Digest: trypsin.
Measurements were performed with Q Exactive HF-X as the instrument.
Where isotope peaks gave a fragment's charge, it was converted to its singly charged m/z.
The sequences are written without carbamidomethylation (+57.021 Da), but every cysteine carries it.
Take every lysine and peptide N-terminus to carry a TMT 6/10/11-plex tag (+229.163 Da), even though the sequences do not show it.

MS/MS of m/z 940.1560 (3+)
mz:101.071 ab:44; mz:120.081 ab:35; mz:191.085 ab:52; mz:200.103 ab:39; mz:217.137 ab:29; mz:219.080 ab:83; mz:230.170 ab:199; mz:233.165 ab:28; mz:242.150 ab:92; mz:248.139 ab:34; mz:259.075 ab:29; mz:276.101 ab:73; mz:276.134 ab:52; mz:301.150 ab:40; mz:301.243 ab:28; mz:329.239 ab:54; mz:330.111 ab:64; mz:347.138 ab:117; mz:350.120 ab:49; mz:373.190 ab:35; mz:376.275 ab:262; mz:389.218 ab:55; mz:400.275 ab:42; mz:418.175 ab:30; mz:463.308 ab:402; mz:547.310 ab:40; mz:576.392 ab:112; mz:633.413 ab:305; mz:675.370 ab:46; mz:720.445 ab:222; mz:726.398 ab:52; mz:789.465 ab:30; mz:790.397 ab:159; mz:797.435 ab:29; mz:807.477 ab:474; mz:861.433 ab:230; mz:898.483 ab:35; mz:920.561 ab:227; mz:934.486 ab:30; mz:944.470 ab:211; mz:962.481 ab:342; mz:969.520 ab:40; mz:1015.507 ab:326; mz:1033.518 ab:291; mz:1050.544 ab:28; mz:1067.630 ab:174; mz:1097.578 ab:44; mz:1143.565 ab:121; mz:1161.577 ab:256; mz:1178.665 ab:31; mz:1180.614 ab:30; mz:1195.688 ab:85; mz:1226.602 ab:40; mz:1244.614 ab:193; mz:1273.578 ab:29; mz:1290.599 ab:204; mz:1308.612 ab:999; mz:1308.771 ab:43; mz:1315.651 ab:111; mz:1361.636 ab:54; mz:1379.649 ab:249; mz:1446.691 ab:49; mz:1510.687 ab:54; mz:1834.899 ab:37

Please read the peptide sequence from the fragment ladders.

Since the precursor at m/z 940.1560 has charge 3+, its neutral mass is 2817.446 Da.

Series: y; read from: C-terminus; start: water plus a proton (19.018):
y1 376.275: +357.257 = K(+229.16)
y2 463.308: +87.033 = S
y3 576.392: +113.084 = L/I
y4 633.413: +57.021 = G
y5 720.445: +87.032 = S
y6 807.477: +87.032 = S
y7 920.561: +113.084 = L/I
y8 1067.630: +147.069 = F
y9 1195.688: +128.058 = Q
y10 1308.771: +113.083 = L/I
How far from the last y ion to MH+? 1509.68 = a gap (residues unknown)

b series, read from the N-terminus, beginning at a proton (1.007):
b1 329.239: +328.232 = V with the terminal +229.16
b2 400.275: +71.036 = A
b3 547.310: +147.035 = M(+15.99)
b4 675.370: +128.060 = Q
b5 790.397: +115.027 = D
b6 861.433: +71.036 = A
b7 962.481: +101.048 = T
b8 1033.518: +71.037 = A
b9 1161.577: +128.059 = Q
b10 1308.612: +147.035 = M(+15.99)
b11 1379.649: +71.037 = A
b12 1510.687: +131.038 = M

Spectrum assigned to VAM(+15.99)QDATAQM(+15.99)AMLQFISSGLSK (calc. 2817.448 Da). The steps do not tell L from I, so the letters chosen there are not shown by the ladders.

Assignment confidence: high
Peak labels: [(1308.61, "b10"), (807.48, "y6"), (463.31, "y2"), (962.48, "b7"), (1015.51, "b8-H2O"), (633.41, "y4"), (1033.52, "b8"), (376.28, "y1"), (1161.58, "b9"), (1379.65, "b11"), (861.43, "b6"), (920.56, "y7"), (720.45, "y5"), (944.47, "b7-H2O"), (1290.60, "b10-H2O"), (230.17, "cleaved tag"), (1244.61, "b10-CH4SO"), (1067.63, "y8"), (790.40, "b5"), (1143.57, "b9-H2O"), (347.14, "internal AM(+15.99)Q"), (576.39, "y3"), (1315.65, "b11-CH4SO"), (242.15, "internal LQ"), (1195.69, "y9"), (219.08, "internal AM(+15.99)"), (276.10, "internal M(+15.99)Q"), (389.22, "internal LQF"), (1361.64, "b11-H2O"), (1510.69, "b12"), (329.24, "b1"), (191.09, "internal AM(+15.99)-CO"), (276.13, "internal QF"), (726.40, "b5-CH4SO"), (350.12, "internal M(+15.99)AM"), (1446.69, "b12-CH4SO"), (675.37, "b4"), (1097.58, "b9-CH4SO"), (101.07, "immonium Q"), (1308.77, "y10"), (400.28, "b2"), (969.52, "b8-CH4SO"), (301.15, "internal TAQ"), (547.31, "b3"), (200.10, "internal AQ"), (1834.90, "b15-CH4SO"), (373.19, "internal MLQ"), (898.48, "b7-CH4SO"), (120.08, "immonium F"), (248.14, "internal QF-CO"), (1178.67, "y9-NH3"), (934.49, "precursor-NH3^3"), (418.18, "internal AQM(+15.99)A"), (789.47, "y6-H2O"), (797.44, "b6-CH4SO"), (301.24, "a1")]